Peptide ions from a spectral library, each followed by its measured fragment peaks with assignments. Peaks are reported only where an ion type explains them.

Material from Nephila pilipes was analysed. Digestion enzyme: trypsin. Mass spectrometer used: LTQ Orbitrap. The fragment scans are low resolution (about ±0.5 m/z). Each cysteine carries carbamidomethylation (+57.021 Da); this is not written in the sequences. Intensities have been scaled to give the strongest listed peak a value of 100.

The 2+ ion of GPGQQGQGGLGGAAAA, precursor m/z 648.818
-----
340.2 (25) b4
417.1 (60) y6
451.2 (17) b5-NH3
468.2 (33) b5
635.3 (50) b7-H2O
653.4 (23) b7
862.5 (16) b10-H2O
880.4 (100) b10
937.6 (32) b11
957.5 (70) y12
1065.6 (69) b13
1136.5 (85) b14
-----
P(correct): 99%